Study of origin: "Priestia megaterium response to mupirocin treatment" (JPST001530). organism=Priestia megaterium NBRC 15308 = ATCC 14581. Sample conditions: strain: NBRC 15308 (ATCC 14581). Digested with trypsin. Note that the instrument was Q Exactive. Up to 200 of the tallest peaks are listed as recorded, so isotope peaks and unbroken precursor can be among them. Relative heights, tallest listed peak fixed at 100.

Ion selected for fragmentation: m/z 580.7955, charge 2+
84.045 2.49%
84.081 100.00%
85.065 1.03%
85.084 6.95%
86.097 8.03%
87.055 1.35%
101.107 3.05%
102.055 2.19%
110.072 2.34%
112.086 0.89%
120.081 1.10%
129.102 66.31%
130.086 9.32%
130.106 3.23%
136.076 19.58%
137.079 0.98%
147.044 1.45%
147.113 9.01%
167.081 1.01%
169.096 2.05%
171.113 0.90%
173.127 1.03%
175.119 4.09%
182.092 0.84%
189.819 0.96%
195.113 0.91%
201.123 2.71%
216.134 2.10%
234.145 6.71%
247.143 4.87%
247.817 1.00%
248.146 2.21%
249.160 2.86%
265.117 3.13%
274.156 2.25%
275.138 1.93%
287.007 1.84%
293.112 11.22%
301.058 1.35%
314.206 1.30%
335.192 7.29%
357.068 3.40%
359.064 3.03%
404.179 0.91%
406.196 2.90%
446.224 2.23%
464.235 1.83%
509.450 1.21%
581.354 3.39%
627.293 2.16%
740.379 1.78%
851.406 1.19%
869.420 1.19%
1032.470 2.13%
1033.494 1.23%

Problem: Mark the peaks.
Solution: 84.081 = K-NH3 immonium, 129.102 = y1-H2O, 136.076 = Y immonium, 130.086 = y1-NH3, 147.113 = y1, 86.097 = L/I immonium, 335.192 = y3, 85.084 = K-NH3 immonium isotope, 234.145 = y2, 130.106 = y1-H2O isotope, 101.107 = a1, 406.196 = internal-YEL, 84.045 = E-H2O immonium, 274.156 = b2-H2O, 446.224 = y4-H2O, 102.055 = E immonium, 627.293 = y5, 216.134 = y2-H2O, 275.138 = b2-NH3, 464.235 = y4, 740.379 = y6, 851.406 = y7-H2O, 869.420 = y7, 137.079 = Y immonium isotope, 404.179 = b3-NH3

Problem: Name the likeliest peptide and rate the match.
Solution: KYELYETSK
Reliability: almost certain

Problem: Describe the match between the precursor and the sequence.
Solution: The deviation from the calculated m/z of 580.7953 is +0.3 ppm.